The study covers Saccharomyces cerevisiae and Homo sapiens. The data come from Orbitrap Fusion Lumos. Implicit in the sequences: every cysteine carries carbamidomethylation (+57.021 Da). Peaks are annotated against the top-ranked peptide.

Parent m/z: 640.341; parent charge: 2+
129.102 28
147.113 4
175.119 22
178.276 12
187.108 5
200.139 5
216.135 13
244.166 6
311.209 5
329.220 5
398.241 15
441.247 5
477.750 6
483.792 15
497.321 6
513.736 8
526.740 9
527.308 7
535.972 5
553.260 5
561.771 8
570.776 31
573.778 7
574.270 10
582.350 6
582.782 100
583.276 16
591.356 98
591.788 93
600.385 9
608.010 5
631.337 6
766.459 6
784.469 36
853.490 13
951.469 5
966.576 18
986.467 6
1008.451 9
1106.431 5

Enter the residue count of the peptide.
Peptide length = 11 residues.

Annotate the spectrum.
147.113 → y1 +K
600.385 → y5
784.469 → y7 +PS
951.469 → y8 +S(+79.97)
216.135 → b2 +SK
329.220 → b3 +L
129.102 → y1-18
766.459 → y7-18
853.490 → y8-98
966.576 → y9-98
483.792 → y9-98^2+
311.209 → b3-18
398.241 → b4-98
591.356 → precursor-98^2+
631.337 → precursor-18^2+

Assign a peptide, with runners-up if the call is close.
SKLS(+79.97)PSPSLRK, probability 99%

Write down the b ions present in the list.
b2 and b3.

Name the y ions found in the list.
y1, y5, y7 and y8.